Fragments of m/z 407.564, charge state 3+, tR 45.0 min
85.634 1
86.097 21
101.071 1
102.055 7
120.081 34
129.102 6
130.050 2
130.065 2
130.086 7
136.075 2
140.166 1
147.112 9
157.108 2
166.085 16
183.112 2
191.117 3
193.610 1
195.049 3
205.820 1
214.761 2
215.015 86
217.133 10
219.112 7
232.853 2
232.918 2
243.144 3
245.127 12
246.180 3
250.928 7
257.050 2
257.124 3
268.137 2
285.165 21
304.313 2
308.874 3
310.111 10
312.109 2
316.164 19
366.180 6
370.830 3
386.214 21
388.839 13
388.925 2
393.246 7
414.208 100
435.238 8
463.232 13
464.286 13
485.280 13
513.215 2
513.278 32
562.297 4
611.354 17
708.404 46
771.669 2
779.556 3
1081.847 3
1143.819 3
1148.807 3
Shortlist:
  RQEVPFAFVK [high]
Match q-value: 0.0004
Neutral mass: 1219.670 Da
Peak labels:
* 147.112 = y1
* 246.180 = y2
* 393.246 = y3
* 464.286 = y4
* 611.354 = y5
* 708.404 = y6
* 285.165 = b2
* 414.208 = b3
* 513.278 = b4
* 129.102 = y1-H2O
* 130.086 = y1-NH3
* 268.137 = b2-NH3
* 386.214 = a3
* 485.280 = a4
* 191.117 = int. FA-CO
* 217.133 = int. PF-CO
* 219.112 = int. FA
* 245.127 = int. PF
* 316.164 = int. PFA
* 366.180 = int. FAF
* 463.232 = int. PFAF
* 562.297 = int. PFAFV
* 101.071 = immonium Q
* 102.055 = immonium E
* 120.081 = immonium F

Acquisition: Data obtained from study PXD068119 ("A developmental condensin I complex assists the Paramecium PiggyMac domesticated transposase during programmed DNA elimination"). Sample source (organism): Paramecium tetraurelia. The sample was digested using trypsin. Source instrument: timsTOF Pro 2.